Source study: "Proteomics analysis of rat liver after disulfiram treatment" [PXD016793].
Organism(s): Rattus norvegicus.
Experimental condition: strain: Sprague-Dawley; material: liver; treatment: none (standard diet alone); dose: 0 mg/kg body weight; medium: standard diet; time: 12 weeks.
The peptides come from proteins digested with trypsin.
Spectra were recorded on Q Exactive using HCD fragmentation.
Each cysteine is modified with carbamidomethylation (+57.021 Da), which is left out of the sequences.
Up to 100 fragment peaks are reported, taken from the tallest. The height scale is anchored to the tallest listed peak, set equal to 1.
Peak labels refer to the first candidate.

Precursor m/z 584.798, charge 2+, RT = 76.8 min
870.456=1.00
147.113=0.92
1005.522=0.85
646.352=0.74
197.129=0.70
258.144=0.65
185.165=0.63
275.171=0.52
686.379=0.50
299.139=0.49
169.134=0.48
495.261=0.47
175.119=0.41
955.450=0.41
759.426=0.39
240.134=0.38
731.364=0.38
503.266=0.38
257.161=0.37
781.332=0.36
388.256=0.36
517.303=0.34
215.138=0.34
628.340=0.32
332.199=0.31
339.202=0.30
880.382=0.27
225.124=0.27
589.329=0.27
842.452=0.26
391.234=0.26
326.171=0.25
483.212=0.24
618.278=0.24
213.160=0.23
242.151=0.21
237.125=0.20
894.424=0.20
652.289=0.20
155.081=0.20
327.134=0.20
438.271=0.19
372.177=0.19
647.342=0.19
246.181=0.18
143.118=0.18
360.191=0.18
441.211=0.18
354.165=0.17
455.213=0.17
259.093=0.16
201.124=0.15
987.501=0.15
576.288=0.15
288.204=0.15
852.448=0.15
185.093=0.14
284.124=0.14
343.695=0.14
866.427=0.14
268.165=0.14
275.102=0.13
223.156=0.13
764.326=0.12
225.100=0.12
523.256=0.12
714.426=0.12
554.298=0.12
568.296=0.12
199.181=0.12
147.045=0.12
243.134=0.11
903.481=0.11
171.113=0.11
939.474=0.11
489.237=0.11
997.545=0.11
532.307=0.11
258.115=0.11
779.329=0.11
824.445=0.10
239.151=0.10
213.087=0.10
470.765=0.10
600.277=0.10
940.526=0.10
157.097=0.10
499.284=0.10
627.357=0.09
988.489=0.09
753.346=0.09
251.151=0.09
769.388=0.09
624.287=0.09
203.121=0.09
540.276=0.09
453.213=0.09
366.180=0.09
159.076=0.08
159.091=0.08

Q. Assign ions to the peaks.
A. 147.113 is y1 +K, 275.171 is y2 +Q, 388.256 is y3 +I, 517.303 is y4 +E, 759.426 is y6 +LE, 842.452 is y7 +T(-18.01), 1005.522 is y8 +Y, 503.266 is y8++, 327.134 is b2 +YY, 523.256 is b4 +T(-18.01)L, 652.289 is b5 +E, 781.332 is b6 +E, 894.424 is b7 +I, 257.161 is y2-H2O, 258.144 is y2-NH3, 499.284 is y4-H2O, 628.340 is y5-H2O, 824.445 is y7-H2O, 987.501 is y8-H2O, 988.489 is y8-NH3, 299.139 is a2, 495.261 is a4, 753.346 is a6, 866.427 is a7, 576.288 is p-NH3++, 326.171 is internal T(-18.01)LE, 354.165 is internal LEE-H2O, 360.191 is internal YT(-18.01)L, 372.177 is internal LEE, 455.213 is internal T(-18.01)LEE, 489.237 is internal YT(-18.01)LE

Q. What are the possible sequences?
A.
1. YYT(-18.01)LEEIQK	90%

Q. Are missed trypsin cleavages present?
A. None were missed.

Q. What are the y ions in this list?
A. y1, y2, y3, y4, y6, y7 and y8.